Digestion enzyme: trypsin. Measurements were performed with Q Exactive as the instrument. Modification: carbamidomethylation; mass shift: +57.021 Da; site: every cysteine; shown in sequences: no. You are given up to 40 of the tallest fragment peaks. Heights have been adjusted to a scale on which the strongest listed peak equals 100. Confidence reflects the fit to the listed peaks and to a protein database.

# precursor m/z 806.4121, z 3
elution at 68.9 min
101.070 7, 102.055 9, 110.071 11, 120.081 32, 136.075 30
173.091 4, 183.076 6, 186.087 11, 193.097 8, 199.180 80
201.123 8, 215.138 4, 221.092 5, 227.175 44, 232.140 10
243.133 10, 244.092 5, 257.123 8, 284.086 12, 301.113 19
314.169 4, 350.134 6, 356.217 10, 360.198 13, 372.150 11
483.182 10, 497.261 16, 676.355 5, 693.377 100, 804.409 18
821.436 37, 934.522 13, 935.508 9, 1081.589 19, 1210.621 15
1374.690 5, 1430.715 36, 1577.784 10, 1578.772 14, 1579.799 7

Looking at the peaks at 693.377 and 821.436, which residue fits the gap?
The gap is 128.059, which matches glutamine (Q), residue mass 128.059.

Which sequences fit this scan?
LLEAGQDIFGYEFIQPVHQGR
Probability correct: 99%
Other possibilities: none close

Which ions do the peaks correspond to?
Imm-Q 101.070
Imm-E 102.055
Imm-H 110.071
Imm-F 120.081
Imm-Y 136.075
GQ internal 186.087
GY-CO internal 193.097
a2 199.180
LE-CO internal 215.138
GY internal 221.092
b2 227.175
y2 232.140
LE internal 243.133
QD internal 244.092
AGQ internal 257.123
GQD internal 301.113
LEA internal 314.169
GYE internal 350.134
b3 356.217
y3 360.198
AGQD internal 372.150
y4 497.261
y6-NH3 676.355
y6 693.377
y7-NH3 804.409
y7 821.436
y8 934.522
y9 1081.589
y10 1210.621
y12 1430.715
y13 1577.784
b14-H2O 1578.772

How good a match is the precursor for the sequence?
Calc. m/z 806.4131, error -1.3 ppm.